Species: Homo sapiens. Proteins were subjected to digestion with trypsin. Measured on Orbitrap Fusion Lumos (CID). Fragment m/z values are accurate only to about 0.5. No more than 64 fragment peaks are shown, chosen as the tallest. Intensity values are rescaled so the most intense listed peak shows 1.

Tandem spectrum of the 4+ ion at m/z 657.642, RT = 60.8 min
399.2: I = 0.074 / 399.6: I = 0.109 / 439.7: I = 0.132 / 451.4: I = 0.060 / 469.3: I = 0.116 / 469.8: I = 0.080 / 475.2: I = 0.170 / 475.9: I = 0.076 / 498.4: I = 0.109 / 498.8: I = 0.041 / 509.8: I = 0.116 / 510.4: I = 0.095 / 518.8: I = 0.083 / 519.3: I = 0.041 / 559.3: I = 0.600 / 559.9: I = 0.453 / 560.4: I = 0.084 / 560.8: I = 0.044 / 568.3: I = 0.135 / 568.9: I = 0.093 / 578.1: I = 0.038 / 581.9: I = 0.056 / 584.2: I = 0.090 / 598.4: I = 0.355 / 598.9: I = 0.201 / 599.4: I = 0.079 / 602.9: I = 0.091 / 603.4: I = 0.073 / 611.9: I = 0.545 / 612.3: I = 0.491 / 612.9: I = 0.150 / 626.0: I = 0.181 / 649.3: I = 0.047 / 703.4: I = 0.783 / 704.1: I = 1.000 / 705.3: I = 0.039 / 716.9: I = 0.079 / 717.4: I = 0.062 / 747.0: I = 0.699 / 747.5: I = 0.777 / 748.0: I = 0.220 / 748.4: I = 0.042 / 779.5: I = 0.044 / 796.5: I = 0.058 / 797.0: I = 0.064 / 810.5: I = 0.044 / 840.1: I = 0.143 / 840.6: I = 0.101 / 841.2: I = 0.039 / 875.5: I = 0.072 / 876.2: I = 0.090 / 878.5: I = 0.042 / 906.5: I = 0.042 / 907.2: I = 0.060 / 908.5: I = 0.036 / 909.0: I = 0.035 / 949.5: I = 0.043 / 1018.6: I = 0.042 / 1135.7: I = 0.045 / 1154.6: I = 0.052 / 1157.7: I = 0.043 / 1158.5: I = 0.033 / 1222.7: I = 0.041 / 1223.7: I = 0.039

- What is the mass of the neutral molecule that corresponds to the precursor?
  Multiplying (m/z − 1.00728) by 4 gives a neutral mass of 2626.539 Da.

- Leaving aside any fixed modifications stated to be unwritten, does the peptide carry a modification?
  Yes - a TMTpro tag on the N-terminus, a TMTpro tag on K17 and a TMTpro tag on K18.

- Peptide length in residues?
  It contains 18 residues.

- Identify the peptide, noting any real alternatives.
  * (tmtpro)-SVSSNVASVSPIPAGSK(tmtpro)K(tmtpro) [0.99]

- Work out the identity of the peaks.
  703.4 is y8++; 747.0 is y9++; 559.3 is b9-H2O++; 611.9 is b10++; 598.4 is y6++; 475.2 is b7++; 840.1 is y11++; 568.3 is b9++; 439.7 is b6++; 498.4 is y9+++; 602.9 is b10-H2O++; 584.2 is y12+++; 518.8 is b8++; 716.9 is b12++; 875.5 is y12++; 451.4 is y1; 796.5 is y10++; 1135.7 is b9; 779.5 is b5; 949.5 is b7; 878.5 is b6; 1018.6 is b8-H2O; 1222.7 is b10; 1223.7 is b10 13C

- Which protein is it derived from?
  Cytoplasmic dynein 1 light intermediate chain 1 (DYNC1LI1, Q9Y6G9), residues 412 to 429.

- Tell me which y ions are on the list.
  y1, y6, y8, y9, y10, y11 and y12.

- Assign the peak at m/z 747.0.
  m/z 747.0: y9++, the last 9 residues (SPIPAGSKK), charge 2+.

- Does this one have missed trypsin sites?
  Yes; the enzyme missed 1, after K17.